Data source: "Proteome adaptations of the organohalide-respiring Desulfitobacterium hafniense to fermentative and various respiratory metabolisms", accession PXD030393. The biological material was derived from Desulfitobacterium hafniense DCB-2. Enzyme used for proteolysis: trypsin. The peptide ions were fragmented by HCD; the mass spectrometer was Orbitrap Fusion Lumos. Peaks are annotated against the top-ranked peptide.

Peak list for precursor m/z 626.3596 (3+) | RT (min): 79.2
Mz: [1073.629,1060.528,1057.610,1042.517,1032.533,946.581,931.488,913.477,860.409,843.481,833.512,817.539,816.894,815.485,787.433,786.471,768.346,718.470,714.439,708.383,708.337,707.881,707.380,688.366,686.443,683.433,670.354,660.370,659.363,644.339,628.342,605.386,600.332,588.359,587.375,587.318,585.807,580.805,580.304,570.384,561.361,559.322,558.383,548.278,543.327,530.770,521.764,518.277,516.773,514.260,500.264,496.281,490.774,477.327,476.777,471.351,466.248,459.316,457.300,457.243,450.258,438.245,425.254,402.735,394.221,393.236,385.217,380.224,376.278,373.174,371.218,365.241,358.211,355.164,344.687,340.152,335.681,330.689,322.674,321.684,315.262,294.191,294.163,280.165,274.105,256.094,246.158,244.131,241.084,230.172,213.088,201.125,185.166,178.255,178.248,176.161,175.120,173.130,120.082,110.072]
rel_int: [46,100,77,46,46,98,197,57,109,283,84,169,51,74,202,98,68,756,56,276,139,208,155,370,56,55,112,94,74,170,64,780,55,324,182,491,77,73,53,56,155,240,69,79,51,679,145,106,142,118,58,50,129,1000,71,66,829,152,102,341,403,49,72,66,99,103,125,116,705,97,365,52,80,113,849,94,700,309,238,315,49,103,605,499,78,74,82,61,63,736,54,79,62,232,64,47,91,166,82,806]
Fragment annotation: no ion series assigned
Likeliest peptide: unassigned